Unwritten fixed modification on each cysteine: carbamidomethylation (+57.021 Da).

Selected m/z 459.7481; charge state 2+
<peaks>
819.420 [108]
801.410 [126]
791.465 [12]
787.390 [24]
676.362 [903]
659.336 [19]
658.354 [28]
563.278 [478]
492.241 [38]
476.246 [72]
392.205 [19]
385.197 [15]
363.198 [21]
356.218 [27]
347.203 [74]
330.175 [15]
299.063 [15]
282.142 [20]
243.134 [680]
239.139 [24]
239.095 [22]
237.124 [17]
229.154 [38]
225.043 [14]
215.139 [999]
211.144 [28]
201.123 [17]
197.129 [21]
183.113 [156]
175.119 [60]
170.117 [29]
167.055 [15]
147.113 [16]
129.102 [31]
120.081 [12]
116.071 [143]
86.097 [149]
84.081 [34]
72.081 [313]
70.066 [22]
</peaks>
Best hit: VE[Methyl]LSETAR
Estimated confidence: 90%
Other contenders: n/a
PTMs: methylation on E2; Precursor mass error: -0.2 ppm; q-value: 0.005
Assignments: 175.119 -> y1, 347.203 -> y3, 476.246 -> y4, 563.278 -> y5, 282.142 -> y5^2+, 676.362 -> y6, 819.420 -> y7, 243.134 -> b2, 356.218 -> b3, 330.175 -> y3-NH3, 658.354 -> y6-H2O, 659.336 -> y6-NH3, 801.410 -> y7-H2O, 215.139 -> a2, 183.113 -> int LS-H2O, 201.123 -> int LS, 72.081 -> immonium V, 86.097 -> immonium L/I

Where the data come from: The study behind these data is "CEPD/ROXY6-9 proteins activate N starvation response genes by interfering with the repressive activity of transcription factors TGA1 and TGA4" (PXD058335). Sample organism: Arabidopsis thaliana. Experimental condition: strain: Col-0; material: root; treatment: biotin 150 µM, 1 h; extract: streptavidin pull-down of biotinylated proteins. The protease used was trypsin. Instrument: Q Exactive HF. The peak lists were processed by MaxQuant, which moves fragments of known charge to their 1+ m/z.